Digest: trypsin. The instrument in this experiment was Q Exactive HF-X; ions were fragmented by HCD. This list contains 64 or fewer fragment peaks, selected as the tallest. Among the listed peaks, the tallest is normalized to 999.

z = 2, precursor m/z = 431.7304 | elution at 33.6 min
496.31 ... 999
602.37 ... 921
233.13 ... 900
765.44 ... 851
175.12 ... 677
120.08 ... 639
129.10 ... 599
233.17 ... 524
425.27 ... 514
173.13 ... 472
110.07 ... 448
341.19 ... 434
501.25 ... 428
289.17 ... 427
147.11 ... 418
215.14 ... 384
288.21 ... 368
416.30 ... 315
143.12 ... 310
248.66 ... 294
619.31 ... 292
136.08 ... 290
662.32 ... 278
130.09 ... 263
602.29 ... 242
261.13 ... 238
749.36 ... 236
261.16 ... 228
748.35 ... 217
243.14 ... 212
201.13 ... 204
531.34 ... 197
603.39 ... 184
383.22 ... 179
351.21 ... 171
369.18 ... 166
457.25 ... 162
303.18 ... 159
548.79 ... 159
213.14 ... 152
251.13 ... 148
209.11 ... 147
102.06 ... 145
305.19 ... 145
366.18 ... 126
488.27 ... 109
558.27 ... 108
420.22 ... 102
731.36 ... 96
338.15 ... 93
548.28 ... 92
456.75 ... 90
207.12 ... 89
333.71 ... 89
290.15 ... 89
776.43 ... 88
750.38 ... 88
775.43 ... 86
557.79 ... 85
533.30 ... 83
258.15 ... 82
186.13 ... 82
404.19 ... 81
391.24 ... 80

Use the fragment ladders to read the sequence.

The neutral mass is 861.446 Da for the 2+ precursor at m/z 431.7304.

Beginning at water plus a proton (19.018), read the y ions from the C-terminus:
y1 175.12: +156.10 = R
y2 289.17: +114.05 = N
y3 404.19: +115.02 = D
y4 501.25: +97.06 = P
y5 602.29: +101.04 = T
y6 749.36: +147.07 = F
The last y ion falls 113.09 short of MH+, which corresponds to L/I

Assigned peptide LFTPDNR, theoretical mass 861.434 Da. Telling L from I takes more than these masses.

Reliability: near certain, 99%
Fragment matches: 120.08 imm(F); 175.12 y1; 233.17 a2; 251.13 y4 2+; 261.16 b2; 289.17 y2; 366.18 y6-H2O 2+; 404.19 y3; 501.25 y4; 602.29 y5; 731.36 y6-H2O; 749.36 y6